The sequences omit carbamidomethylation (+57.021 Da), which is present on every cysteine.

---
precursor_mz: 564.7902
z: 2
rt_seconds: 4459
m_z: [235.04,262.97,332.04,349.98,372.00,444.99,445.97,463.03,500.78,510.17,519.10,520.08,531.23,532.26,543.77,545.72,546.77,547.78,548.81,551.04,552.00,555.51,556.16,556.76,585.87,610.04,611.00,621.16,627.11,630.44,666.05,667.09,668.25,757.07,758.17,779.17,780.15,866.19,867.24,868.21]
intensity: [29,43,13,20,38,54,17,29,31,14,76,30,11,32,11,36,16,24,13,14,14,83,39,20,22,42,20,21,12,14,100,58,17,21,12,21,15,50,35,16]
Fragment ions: 372.00 = y4, 519.10 = y5, 666.05 = y6, 779.17 = y7, 866.19 = y8, 262.97 = b2, 349.98 = b3, 463.03 = b4, 610.04 = b5, 757.07 = b6, 332.04 = b3-H2O, 444.99 = b4-H2O, 235.04 = a2, 555.51 = precursor-H2O 2+, 445.97 = b4-H2O isotope, 520.08 = y5 isotope, 611.00 = b5 isotope, 758.17 = b6 isotope, 867.24 = y8 isotope
Assignment: DFSLFFPAGK (0.75); DFSIFFPAGK (0.20)

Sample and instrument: Proteins were subjected to digestion with trypsin. The technique used to fragment the peptides was CID. MS2 resolution: low (0.5 m/z tolerance).